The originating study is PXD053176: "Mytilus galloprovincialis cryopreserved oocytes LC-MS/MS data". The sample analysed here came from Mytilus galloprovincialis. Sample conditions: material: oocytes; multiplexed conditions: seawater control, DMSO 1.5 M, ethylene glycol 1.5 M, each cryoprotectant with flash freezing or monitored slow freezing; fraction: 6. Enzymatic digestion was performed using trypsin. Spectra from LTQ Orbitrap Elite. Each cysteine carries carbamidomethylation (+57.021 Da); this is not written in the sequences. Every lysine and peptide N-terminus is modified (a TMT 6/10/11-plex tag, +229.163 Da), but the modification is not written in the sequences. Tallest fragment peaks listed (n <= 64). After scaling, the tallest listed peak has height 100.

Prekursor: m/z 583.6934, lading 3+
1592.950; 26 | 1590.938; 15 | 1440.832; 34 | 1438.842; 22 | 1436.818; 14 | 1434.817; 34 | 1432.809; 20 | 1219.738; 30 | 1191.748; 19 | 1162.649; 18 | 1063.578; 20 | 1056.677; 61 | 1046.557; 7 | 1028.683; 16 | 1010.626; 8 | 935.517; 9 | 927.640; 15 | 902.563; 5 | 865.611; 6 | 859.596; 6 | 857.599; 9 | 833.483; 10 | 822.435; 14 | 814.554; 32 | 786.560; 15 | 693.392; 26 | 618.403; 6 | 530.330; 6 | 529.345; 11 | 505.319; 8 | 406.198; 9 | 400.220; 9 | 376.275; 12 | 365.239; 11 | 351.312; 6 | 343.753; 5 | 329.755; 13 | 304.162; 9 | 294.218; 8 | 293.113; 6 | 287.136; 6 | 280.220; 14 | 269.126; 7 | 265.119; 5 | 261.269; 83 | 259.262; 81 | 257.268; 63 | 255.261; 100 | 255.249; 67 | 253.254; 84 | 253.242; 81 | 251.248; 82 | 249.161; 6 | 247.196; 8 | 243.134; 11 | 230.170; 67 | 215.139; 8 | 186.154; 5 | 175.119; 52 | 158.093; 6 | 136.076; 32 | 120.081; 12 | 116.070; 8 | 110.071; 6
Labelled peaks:
136.076 Imm-Y
158.093 y1-NH3
175.119 y1
230.170 whole tag
287.136 y2-NH3
294.218 b1^2+
304.162 y2
343.753 b2^2+
400.220 y3-NH3
406.198 internal LEY
530.330 y4
693.392 y5
786.560 a3
814.554 b3
822.435 y6
927.640 b4
935.517 y7
1028.683 a5
1046.557 y8-NH3
1056.677 b5
1063.578 y8
1162.649 y9
1191.748 a6
1219.738 b6
Possible peptides:
1. KVQLEYILER (confidence 99%)
Mods: only the fixed ones; Chemical formula: C75[13C]8H139N17[15N]2O21; Bonds covered: 8 of 9; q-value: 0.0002; Protein's organism: Mytilus galloprovincialis; Neutral mass: 1748.058 Da; Order not shown by the fragments: none